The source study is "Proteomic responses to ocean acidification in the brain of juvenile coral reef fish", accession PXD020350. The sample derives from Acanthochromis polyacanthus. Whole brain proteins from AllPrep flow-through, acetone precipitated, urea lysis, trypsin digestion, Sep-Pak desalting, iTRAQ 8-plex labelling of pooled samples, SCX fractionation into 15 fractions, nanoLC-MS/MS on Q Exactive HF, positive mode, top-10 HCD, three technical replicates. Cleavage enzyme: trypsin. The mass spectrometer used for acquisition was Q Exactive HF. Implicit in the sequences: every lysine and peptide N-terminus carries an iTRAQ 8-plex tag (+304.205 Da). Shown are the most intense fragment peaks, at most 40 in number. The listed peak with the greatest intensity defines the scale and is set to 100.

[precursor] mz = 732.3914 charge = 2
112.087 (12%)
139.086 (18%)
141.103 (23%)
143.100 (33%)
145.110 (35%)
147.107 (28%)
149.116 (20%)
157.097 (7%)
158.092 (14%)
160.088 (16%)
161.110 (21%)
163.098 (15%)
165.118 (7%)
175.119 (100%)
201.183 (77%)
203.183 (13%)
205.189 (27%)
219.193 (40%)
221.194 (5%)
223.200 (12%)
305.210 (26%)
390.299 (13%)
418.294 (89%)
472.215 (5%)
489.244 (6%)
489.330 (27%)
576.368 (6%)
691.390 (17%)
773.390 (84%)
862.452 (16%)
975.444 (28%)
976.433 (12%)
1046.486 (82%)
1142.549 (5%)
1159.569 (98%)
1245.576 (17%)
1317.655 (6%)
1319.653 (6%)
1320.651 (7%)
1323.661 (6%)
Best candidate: LASDGNINAER
Estimated confidence: 99%
Alternatives: -
Modifications: only the fixed ones
Chemical formula: C53[13C]7H102N19[15N]O22
Calculated monoisotopic mass: 1462.7683 Da
Precursor error: -0.0 ppm
Explained intensity: 49%
Bond coverage: 7 of 10
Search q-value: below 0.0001
Measured neutral mass: 1462.768 Da
Peak annotations: {"112.087": "Imm-R-NH3", "158.092": "y1-NH3", "175.119": "y1", "305.210": "cleaved tag", "390.299": "a1", "418.294": "b1", "472.215": "y4-NH3", "489.244": "y4", "489.330": "b2", "576.368": "b3", "691.390": "b4", "773.390": "y7", "862.452": "b6", "975.444": "y9", "1046.486": "y10"}